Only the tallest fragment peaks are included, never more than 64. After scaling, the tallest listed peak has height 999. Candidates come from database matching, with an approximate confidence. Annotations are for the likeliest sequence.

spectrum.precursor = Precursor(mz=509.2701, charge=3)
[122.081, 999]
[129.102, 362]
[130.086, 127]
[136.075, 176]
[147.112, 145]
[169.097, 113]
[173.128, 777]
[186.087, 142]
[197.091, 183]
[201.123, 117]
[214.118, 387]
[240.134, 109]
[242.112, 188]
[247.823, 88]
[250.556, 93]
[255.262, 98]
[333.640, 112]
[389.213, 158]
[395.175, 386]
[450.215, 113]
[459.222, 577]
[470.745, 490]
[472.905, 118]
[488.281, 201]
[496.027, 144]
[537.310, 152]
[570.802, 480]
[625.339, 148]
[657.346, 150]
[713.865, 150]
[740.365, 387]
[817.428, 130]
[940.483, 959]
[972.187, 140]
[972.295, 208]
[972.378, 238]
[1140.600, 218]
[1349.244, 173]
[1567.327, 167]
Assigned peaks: 940.483 is y8, 470.745 is y8^2+, 570.802 is y10^2+, 740.365 is y6, 214.118 is b2, 129.102 is y1-H2O, 1140.600 is y10, 488.281 is y4, 197.091 is b2-NH3, 389.213 is y3, 713.865 is y13^2+, 625.339 is y5, 147.112 is y1, 130.086 is y1-NH3
Best hit: VNATSISIDHVNQK [near certain]
Modified residues: none; Elemental formula: C64H108N20O23; Calculated mass: 1524.7896 Da; Backbone bonds with an ion: 9 of 13; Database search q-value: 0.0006; Protein match: V-type proton ATPase subunit a (SS50377_16760, V6LGS4); Stretches of unproven order: A3-T4, S5-I6, S7-I8, N12-Q13

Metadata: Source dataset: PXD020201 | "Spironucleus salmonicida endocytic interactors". Biological source: Spironucleus salmonicida. Experimental condition: extract: native anti-HA co-immunoprecipitation eluate. The sample was digested using trypsin. The measurements were made on Orbitrap Fusion Lumos.